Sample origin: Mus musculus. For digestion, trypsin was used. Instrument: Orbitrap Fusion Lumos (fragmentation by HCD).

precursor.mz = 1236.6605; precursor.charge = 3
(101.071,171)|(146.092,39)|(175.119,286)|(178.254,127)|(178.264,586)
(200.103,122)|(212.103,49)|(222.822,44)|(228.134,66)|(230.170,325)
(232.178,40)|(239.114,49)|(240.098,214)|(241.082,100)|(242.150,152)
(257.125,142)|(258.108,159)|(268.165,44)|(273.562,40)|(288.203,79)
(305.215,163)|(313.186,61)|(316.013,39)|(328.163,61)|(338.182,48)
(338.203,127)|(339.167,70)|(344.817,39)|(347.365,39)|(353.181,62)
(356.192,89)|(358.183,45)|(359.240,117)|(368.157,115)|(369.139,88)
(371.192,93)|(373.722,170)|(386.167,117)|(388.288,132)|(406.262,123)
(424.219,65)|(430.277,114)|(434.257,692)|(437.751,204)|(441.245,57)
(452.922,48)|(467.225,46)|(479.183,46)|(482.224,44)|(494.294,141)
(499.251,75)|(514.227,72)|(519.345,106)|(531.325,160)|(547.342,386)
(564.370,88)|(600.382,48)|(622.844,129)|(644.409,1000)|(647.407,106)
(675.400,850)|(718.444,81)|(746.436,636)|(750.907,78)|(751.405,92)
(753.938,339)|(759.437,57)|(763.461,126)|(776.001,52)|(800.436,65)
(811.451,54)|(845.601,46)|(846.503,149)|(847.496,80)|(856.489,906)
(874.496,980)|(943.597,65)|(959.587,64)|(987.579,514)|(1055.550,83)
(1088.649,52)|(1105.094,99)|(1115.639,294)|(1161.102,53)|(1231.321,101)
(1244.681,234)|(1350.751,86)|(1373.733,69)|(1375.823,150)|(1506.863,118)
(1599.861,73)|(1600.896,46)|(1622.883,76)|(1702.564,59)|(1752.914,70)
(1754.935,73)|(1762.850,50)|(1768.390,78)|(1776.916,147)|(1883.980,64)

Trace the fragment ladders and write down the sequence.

With m/z 1236.6605 and charge 3+, the precursor has a neutral mass of 3706.960 Da.

y series, C-terminal end first, starting from the mass of water plus a proton (19.018):
y1 175.119: +156.101 = R
y2 288.203: +113.084 = L/I
y3 359.240: +71.037 = A
y4 430.277: +71.037 = A
y5 531.325: +101.048 = T
y6 644.409: +113.084 = L/I
y7 759.437: +115.028 = D
y8 856.489: +97.052 = P
y10 1375.823: +519.334 = possibly K(+304.21) + S (order not shown)
y11 1506.863: +131.040 = M
Beyond the last y ion, up to the whole peptide (MH+): 2201.10 = a gap (residues unknown)

Series: b; read from: N-terminus; start: a proton (1.007):
b1 434.257: +433.250 = E with the terminal +304.21
b2 547.342: +113.085 = L/I
b3 675.400: +128.058 = Q
b4 746.436: +71.036 = A
b5 874.496: +128.060 = Q
b6 987.579: +113.083 = L/I
b7 1115.639: +128.060 = Q
b8 1244.681: +129.042 = E
b? 1599.861: +355.180 = a gap (residues unknown)

b 1599.861 plus y 1506.863 differs from the neutral mass plus two protons by 602.25 = a gap (residues unknown)

Reading, N- to C-terminus: (tmtpro)-ELQAQLQE<gap 355.180><gap 602.25>M<gap 519.334>PDLTAALR (unresolved stretches are given as masses). Leu and Ile weigh the same, so both are written L.

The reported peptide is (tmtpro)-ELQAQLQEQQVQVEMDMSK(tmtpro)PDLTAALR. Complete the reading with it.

- QQV: calculated 355.186, observed 355.180
- QVEMD: calculated 602.237, observed 602.25
- SK(tmtpro): calculated 519.334, observed 519.334
Its calculated mass is 3706.952 Da, and the precursor gives 3706.960.

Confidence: very strong, 99%
Interpreted peaks:
644.409	y6
874.496	b5
856.489	y8
675.400	b3
434.257	b1
746.436	b4
987.579	b6
547.342	b2
753.938	y11 2+
1115.639	b7
175.119	y1
1244.681	b8
240.098	int. QE-H2O
101.071	immonium Q
305.215	tag ion
531.325	y5
258.108	int. QE
242.150	int. LQ
1375.823	y10
846.503	a5
257.125	int. QQ
406.262	a1
200.103	int. QA
1506.863	y11
386.167	int. QEQ
359.240	y3
368.157	int. QEQ-H2O
430.277	y4
647.407	a3
519.345	a2
371.192	int. LQE
356.192	int. QQV
718.444	a4
288.203	y2
499.251	int. QLQE
1599.861	b11
514.227	int. QEQQ
228.134	int. QV
959.587	a6
353.181	int. LQE-H2O
328.163	int. QAQ
313.186	int. LQA
441.245	int. LQAQ
759.437	y7
811.451	y12 2+